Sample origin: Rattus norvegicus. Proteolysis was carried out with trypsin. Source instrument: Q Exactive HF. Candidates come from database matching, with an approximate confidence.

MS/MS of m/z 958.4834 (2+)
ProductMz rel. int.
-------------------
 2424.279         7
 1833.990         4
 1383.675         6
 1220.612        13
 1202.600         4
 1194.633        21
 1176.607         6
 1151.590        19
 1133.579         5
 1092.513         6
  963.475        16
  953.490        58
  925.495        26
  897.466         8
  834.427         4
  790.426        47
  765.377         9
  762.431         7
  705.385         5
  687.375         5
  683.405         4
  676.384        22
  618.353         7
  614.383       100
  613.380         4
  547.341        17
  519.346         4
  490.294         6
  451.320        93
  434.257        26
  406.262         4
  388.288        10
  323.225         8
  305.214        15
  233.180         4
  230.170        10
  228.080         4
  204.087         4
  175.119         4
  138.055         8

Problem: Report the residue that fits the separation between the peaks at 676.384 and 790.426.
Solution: The interval measures 114.042 and matches asparagine (N), residue mass 114.043.

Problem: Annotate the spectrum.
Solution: 451.32 = y1, 614.38 = y2, 765.38 = y3, 963.48 = y5, 434.26 = b1, 547.34 = b2, 676.38 = b3, 790.43 = b4, 953.49 = b5, 1151.59 = b7, 1133.58 = b7-H2O, 406.26 = a1, 519.35 = a2, 762.43 = a4, 925.50 = a5, 305.21 = intact tag

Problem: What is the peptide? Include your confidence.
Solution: (tmtpro)-EIENYPTC(triox)YK(tmtpro)
Probability correct: 90%

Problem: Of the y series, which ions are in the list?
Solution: y1, y2, y3 and y5.

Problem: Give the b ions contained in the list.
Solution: b1, b2, b3, b4, b5 and b7.